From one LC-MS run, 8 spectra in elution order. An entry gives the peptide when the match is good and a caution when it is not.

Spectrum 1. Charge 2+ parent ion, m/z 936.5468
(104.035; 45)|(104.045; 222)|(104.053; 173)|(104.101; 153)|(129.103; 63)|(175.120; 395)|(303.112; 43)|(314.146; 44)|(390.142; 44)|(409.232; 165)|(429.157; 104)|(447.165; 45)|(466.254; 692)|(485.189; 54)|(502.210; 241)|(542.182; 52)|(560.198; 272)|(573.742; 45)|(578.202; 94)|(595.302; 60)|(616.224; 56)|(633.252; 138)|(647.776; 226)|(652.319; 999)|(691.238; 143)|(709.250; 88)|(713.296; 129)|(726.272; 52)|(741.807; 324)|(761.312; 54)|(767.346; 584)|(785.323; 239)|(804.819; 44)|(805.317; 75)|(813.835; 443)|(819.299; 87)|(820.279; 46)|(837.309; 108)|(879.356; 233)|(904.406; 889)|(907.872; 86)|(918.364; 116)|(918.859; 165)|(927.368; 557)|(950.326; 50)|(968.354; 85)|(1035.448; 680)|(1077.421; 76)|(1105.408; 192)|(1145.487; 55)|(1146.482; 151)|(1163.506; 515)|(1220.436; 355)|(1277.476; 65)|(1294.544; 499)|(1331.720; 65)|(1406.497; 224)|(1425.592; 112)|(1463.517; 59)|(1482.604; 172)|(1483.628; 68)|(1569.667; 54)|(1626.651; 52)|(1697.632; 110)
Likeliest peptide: KVVTIKQDESAVDALKK
Posterior probability: 0.60
Explained peaks: 1331.720 [y(12)]; 129.103 [y(1)-H2O]
Apparently also in the isolation window: GGMGSGMMQMHDGEGPHR (2+), giving 175.120 [y(1)]; 303.112 [b(4)]; 390.142 [b(5)]; 409.232 [y(3)]; 447.165 [b(6)]; 466.254 [y(4)]; 578.202 [b(7)]; 652.319 [y(6)]; 709.250 [b(8)]; 767.346 [y(7)]; 837.309 [b(9)]; 904.406 [y(8)]; 1035.448 [y(9)]; 1105.408 [b(11)]; 1163.506 [y(10)]; 1220.436 [b(12)]; 1294.544 [y(11)]; 1406.497 [b(14)]; 1463.517 [b(15)]; 1482.604 [y(13)]; 1626.651 [y(15)]; 1697.632 [b(17)]

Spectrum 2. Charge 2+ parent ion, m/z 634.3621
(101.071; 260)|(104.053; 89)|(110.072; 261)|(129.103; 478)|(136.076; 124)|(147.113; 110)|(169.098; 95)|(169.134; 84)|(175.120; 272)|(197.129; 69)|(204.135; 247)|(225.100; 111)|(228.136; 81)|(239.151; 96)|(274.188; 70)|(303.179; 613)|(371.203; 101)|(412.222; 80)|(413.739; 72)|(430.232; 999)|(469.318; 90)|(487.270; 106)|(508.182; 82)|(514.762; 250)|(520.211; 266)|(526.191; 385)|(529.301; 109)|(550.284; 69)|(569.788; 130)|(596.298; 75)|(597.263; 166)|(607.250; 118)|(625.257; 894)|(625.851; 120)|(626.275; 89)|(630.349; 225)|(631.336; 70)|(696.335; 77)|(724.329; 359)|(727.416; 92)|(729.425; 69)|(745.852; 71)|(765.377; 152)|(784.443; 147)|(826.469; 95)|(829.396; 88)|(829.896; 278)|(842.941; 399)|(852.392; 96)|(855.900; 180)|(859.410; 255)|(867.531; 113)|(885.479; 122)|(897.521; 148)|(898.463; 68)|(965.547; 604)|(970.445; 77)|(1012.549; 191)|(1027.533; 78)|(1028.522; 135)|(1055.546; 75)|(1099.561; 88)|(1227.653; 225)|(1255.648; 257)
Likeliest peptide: VRDLGPLVDGAR
Posterior probability: 0.99
Calculated mass: 1266.7044 Da; Error: +4.1 ppm
Explained peaks: 175.120 [y(1)]; 303.179 [y(3)]; 727.416 [y(7)]; 784.443 [y(8)]; 897.521 [y(9)]; 1012.549 [y(10)]; 371.203 [b(3)]; 965.547 [b(9)]; 239.151 [b(2)-NH3]; 625.851 [parent-NH3++]
Apparently also in the isolation window: HSEGDVVQPGVRDNYGPVTVPEGK (4+), giving 147.113 [y(1)]; 204.135 [y(2)]; 225.100 [b(2)]; 430.232 [y(4)]; 526.191 [b(5)]; 529.301 [y(5)]; 625.257 [b(6)]; 630.349 [y(6)]; 724.329 [b(7)]; 826.469 [y(8)]; 852.392 [b(8)]

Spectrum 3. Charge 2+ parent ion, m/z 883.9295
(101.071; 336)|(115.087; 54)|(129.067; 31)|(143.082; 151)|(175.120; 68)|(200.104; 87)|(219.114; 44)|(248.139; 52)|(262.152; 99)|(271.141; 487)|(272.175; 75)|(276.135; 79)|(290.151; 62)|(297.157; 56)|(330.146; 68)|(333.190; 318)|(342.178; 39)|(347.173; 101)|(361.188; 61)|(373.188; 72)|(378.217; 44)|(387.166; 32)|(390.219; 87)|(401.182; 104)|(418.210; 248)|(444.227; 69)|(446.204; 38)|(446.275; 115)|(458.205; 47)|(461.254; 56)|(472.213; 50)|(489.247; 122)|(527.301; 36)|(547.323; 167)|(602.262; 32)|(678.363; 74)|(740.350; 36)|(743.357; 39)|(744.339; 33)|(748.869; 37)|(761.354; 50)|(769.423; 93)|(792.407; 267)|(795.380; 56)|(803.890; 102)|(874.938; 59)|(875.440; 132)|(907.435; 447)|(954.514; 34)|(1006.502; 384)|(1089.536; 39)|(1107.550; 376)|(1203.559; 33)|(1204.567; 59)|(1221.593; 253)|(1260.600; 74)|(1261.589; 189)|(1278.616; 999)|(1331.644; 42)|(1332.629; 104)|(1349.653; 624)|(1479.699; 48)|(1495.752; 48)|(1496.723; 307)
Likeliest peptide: AAQFAGNTVDNMTIASR
Posterior probability: 0.99
Calculated mass: 1765.8417 Da; Error: +1.5 ppm
Explained peaks: 175.120 [y(1)]; 262.152 [y(2)]; 333.190 [y(3)]; 446.275 [y(4)]; 547.323 [y(5)]; 678.363 [y(6)]; 792.407 [y(7)]; 907.435 [y(8)]; 1006.502 [y(9)]; 1107.550 [y(10)]; 1221.593 [y(11)]; 1278.616 [y(12)]; 1349.653 [y(13)]; 1496.723 [y(14)]; 748.869 [y(14)++]; 143.082 [b(2)]; 271.141 [b(3)]; 418.210 [b(4)]; 489.247 [b(5)]; 761.354 [b(8)]; 1089.536 [y(10)-H2O]; 1204.567 [y(11)-NH3]; 1260.600 [y(12)-H2O]; 1261.589 [y(12)-NH3]; 1331.644 [y(13)-H2O]; 1332.629 [y(13)-NH3]; 1479.699 [y(14)-NH3]; 740.350 [y(14)-NH3++]; 803.890 [y(15)-H2O++]; 401.182 [b(4)-NH3]; 743.357 [b(8)-H2O]; 744.339 [b(8)-NH3]; 115.087 [a(2)]; 461.254 [a(5)]; 129.067 [int(AG)]; 200.104 [int(AQ)]; 219.114 [int(FA)]; 248.139 [int(QF-CO)]; 276.135 [int(QF)]; 347.173 [int(AQF)]; 101.071 [Imm-Q]

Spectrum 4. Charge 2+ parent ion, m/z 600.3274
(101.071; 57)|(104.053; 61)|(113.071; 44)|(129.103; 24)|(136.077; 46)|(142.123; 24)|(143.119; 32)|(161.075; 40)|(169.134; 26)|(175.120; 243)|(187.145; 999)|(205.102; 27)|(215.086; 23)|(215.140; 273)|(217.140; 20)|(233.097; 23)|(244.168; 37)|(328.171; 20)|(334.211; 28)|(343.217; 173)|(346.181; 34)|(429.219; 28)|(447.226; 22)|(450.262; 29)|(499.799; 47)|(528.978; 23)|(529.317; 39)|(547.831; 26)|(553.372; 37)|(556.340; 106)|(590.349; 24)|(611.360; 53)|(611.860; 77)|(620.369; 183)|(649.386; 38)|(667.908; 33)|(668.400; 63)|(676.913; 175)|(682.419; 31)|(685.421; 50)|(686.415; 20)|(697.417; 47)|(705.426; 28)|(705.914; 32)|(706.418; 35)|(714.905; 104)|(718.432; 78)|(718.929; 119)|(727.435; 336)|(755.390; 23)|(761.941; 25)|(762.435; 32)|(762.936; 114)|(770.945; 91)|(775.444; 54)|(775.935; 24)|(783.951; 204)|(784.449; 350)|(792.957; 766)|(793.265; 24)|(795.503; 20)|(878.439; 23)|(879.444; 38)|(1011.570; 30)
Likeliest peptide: GMDTIEPVLPK
Posterior probability: 0.90
Calculated mass: 1198.6268 Da; Error: +11.2 ppm
Explained peaks: 244.168 [y(2)]; 553.372 [y(5)]; 682.419 [y(6)]; 795.503 [y(7)]; 1011.570 [y(9)]; 129.103 [y(1)-H2O]; 161.075 [a(2)]; 104.053 [Imm-M]

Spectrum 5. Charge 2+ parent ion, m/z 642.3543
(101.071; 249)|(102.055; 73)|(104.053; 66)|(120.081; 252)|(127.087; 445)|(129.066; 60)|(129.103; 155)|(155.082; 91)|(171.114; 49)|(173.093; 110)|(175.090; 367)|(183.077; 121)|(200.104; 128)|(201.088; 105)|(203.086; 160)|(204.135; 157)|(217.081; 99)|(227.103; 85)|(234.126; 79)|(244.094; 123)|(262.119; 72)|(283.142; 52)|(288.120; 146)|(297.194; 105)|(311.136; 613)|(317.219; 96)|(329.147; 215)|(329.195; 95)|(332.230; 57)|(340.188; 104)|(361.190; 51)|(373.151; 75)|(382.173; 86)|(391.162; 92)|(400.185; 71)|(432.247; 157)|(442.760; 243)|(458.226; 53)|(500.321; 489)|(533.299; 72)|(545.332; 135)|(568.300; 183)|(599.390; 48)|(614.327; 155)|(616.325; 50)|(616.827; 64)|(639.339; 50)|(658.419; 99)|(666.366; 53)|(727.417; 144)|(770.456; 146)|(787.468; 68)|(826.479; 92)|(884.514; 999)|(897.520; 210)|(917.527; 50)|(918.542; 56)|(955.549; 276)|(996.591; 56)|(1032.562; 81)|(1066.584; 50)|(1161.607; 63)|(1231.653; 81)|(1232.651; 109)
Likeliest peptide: SEAVAVLGIDGPR
Posterior probability: 0.90
Calculated mass: 1282.6881 Da; Error: +4.6 ppm
Explained peaks: 329.195 [y(3)]; 614.327 [y(6)]; 727.417 [y(7)]; 826.479 [y(8)]; 897.520 [y(9)]; 996.591 [y(10)]; 217.081 [b(2)]; 288.120 [b(3)]; 458.226 [b(5)]; 102.055 [Imm-E]
Apparently also in the isolation window: EAQAPEIIDLGK (2+), giving 201.088 [b(2)]; 204.135 [y(2)]; 317.219 [y(3)]; 329.147 [b(3)]; 400.185 [b(4)]; 432.247 [y(4)]; 545.332 [y(5)]; 658.419 [y(6)]; 884.514 [y(8)]; 955.549 [y(9)]

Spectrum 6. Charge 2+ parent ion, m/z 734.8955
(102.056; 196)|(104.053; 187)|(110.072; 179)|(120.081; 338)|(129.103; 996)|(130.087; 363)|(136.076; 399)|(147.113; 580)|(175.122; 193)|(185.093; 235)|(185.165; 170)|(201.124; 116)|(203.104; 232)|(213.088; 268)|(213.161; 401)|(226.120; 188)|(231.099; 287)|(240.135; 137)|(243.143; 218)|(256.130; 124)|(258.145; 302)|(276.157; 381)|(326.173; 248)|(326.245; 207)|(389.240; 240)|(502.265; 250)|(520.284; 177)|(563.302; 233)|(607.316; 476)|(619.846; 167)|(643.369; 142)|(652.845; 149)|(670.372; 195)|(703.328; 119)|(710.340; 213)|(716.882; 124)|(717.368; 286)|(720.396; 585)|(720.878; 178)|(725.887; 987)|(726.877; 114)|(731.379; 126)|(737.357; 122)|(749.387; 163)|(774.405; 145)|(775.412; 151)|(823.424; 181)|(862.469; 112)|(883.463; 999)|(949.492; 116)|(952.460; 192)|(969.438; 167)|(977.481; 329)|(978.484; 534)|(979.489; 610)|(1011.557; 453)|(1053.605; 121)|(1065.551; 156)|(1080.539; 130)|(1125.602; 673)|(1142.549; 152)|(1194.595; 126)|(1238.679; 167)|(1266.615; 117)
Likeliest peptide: ETINKYLSMLEK
Posterior probability: 0.99
Calculated mass: 1467.7643 Da; Error: +8.3 ppm
Explained peaks: 147.113 [y(1)]; 276.157 [y(2)]; 389.240 [y(3)]; 520.284 [y(4)]; 607.316 [y(5)]; 720.396 [y(6)]; 883.463 [y(7)]; 1011.557 [y(8)]; 1125.602 [y(9)]; 563.302 [y(9)++]; 1238.679 [y(10)]; 619.846 [y(10)++]; 670.372 [y(11)++]; 231.099 [b(2)]; 749.387 [b(6)]; 862.469 [b(7)]; 949.492 [b(8)]; 1080.539 [b(9)]; 129.103 [y(1)-H2O]; 130.087 [y(1)-NH3]; 258.145 [y(2)-H2O]; 502.265 [y(4)-H2O]; 213.088 [b(2)-H2O]; 326.173 [b(3)-H2O]; 731.379 [b(6)-H2O]; 102.056 [a(1)]; 203.104 [a(2)]; 725.887 [parent-H2O++]; 201.124 [int(LS)]; 104.053 [Imm-M]; 136.076 [Imm-Y]

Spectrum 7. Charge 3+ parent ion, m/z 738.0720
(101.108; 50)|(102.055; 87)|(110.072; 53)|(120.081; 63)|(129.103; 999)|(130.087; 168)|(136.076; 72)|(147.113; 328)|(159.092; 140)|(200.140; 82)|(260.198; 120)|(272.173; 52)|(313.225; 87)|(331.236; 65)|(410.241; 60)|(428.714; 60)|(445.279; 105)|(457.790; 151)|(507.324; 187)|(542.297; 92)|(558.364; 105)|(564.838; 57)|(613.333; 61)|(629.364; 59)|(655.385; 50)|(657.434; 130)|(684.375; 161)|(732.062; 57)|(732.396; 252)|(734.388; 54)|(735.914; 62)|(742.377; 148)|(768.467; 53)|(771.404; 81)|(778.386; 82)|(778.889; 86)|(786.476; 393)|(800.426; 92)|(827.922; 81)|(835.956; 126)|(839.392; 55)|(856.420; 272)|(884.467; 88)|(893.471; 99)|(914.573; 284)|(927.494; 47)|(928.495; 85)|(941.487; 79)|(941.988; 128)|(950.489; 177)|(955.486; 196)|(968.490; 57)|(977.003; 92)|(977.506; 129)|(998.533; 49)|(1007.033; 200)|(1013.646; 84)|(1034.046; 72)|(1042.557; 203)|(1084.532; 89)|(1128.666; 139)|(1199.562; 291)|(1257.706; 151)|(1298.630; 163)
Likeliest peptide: KALNDAENVEDVKEVLNAIK
Posterior probability: 0.99
Calculated mass: 2211.1747 Da; Error: +8.8 ppm
Explained peaks: 147.113 [y(1)]; 260.198 [y(2)]; 331.236 [y(3)]; 445.279 [y(4)]; 558.364 [y(5)]; 657.434 [y(6)]; 786.476 [y(7)]; 914.573 [y(8)]; 457.790 [y(8)++]; 1013.646 [y(9)]; 507.324 [y(9)++]; 1128.666 [y(10)]; 564.838 [y(10)++]; 1257.706 [y(11)]; 629.364 [y(11)++]; 735.914 [y(13)++]; 835.956 [y(15)++]; 893.471 [y(16)++]; 950.489 [y(17)++]; 1007.033 [y(18)++]; 1042.557 [y(19)++]; 200.140 [b(2)]; 313.225 [b(3)]; 542.297 [b(5)]; 613.333 [b(6)]; 742.377 [b(7)]; 856.420 [b(8)]; 428.714 [b(8)++]; 955.486 [b(9)]; 1084.532 [b(10)]; 1199.562 [b(11)]; 1298.630 [b(12)]; 778.386 [b(14)++]; 827.922 [b(15)++]; 884.467 [b(16)++]; 941.487 [b(17)++]; 977.003 [b(18)++]; 129.103 [y(1)-H2O]; 130.087 [y(1)-NH3]; 768.467 [y(7)-H2O]; 1034.046 [y(19)-NH3++]; 410.241 [b(4)-NH3]; 839.392 [b(8)-NH3]; 968.490 [b(18)-NH3++]; 101.108 [a(1)]; 927.494 [a(9)]; 732.062 [parent-H2O+++]; 732.396 [parent-NH3+++]; 102.055 [Imm-E]; 778.889 [b(14)++ isotope]; 941.988 [b(17)++ isotope]; 977.506 [b(18)++ isotope]

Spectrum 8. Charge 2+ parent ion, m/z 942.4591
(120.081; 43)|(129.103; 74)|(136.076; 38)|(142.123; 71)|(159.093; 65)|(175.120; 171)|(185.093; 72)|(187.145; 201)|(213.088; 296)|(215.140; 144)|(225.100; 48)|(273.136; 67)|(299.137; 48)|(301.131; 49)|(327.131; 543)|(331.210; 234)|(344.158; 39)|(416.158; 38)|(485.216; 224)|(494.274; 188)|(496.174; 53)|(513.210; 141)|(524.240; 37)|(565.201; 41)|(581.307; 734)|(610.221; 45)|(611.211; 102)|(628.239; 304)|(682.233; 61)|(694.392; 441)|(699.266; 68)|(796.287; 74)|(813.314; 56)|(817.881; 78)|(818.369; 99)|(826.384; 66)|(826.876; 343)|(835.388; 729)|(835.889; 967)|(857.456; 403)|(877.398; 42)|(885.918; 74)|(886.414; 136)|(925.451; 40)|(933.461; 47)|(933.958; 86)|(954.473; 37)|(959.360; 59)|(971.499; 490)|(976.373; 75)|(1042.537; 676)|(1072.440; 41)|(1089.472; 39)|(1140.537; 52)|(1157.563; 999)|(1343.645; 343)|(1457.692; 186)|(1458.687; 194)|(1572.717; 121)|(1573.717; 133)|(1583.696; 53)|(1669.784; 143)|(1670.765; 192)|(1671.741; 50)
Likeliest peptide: LTPDNWDANYISYGVR
Posterior probability: 0.99
Calculated mass: 1882.8850 Da; Error: +9.9 ppm
Explained peaks: 175.120 [y(1)]; 331.210 [y(3)]; 494.274 [y(4)]; 581.307 [y(5)]; 694.392 [y(6)]; 857.456 [y(7)]; 971.499 [y(8)]; 1042.537 [y(9)]; 1157.563 [y(10)]; 1343.645 [y(11)]; 1457.692 [y(12)]; 1572.717 [y(13)]; 835.388 [y(14)++]; 885.918 [y(15)++]; 215.140 [b(2)]; 954.473 [y(8)-NH3]; 1140.537 [y(10)-NH3]; 826.384 [y(14)-H2O++]; 826.876 [y(14)-NH3++]; 877.398 [y(15)-NH3++]; 524.240 [b(5)-NH3]; 187.145 [a(2)]; 185.093 [int(PD-CO)]; 213.088 [int(PD)]; 273.136 [int(NW-CO)]; 301.131 [int(NW)]; 327.131 [int(PDN)]; 416.158 [int(DNW)]; 513.210 [int(PDNW)]; 628.239 [int(PDNWD)]; 136.076 [Imm-Y]; 159.093 [Imm-W]; 835.889 [y(14)++ isotope]; 886.414 [y(15)++ isotope]; 1458.687 [y(12) isotope]; 1573.717 [y(13) isotope]

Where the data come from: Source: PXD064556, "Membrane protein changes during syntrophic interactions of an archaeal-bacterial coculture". The study's record names Nitratidesulfovibrio vulgaris str. Hildenborough and Methanococcus maripaludis S2. Experimental condition: material: whole cells; medium: CCMA medium, anaerobic, 37 °C; time: stationary phase. Protease: trypsin. Fragmentation was carried out by HCD, with Orbitrap Exploris 480 as the instrument.